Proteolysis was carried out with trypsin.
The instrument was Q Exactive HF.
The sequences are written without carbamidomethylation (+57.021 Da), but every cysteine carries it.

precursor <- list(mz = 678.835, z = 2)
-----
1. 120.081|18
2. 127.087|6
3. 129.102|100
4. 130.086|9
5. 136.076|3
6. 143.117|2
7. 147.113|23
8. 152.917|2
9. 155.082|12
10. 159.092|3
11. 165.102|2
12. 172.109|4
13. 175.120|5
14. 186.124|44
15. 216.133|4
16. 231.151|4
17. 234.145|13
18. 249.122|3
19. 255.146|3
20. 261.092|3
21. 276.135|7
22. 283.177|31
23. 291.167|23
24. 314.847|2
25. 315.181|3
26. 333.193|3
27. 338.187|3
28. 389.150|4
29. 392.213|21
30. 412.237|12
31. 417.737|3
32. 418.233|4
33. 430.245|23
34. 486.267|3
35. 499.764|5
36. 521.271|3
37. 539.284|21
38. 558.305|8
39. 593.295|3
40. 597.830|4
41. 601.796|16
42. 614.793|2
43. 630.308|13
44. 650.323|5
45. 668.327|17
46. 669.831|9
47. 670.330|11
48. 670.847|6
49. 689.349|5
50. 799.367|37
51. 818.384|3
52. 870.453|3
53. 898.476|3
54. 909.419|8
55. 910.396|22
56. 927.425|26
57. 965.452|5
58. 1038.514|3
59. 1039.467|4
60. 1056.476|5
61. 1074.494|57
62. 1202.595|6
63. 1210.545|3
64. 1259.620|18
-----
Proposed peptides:
#1 PGKFQMEFTGSK, probability 99%
Elemental formula: C61H93N15O18S; Cleavages seen: 11 of 11; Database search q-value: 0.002; Termini: one end was not made by the enzyme
Annotated peaks: imm(F) 120.08, a2+ 127.09, y1-H2O+ 129.10, y1-NH3+ 130.09, y1+ 147.11, b2+ 155.08, GK internal 186.12, y2-H2O+ 216.13, y2+ 234.15, FT internal 249.12, ME internal 261.09, FQ internal 276.14, b3+ 283.18, y3+ 291.17, GKF internal 333.19, QME internal 389.15, y4+ 392.21, b4-H2O+ 412.24, b4+ 430.25, y5-H2O+ 521.27, y5+ 539.28, b5+ 558.31, y10++ 601.80, y11++ 630.31, y6-H2O+ 650.32, y6+ 668.33, p-H2O++ 669.83, p-NH3++ 670.33, b6+ 689.35, y7+ 799.37, b7+ 818.38, y8-H2O+ 909.42, y8-NH3+ 910.40, y8+ 927.43, b8+ 965.45, y9-H2O+ 1056.48, y9+ 1074.49, y10+ 1202.60, b11+ 1210.55, y11+ 1259.62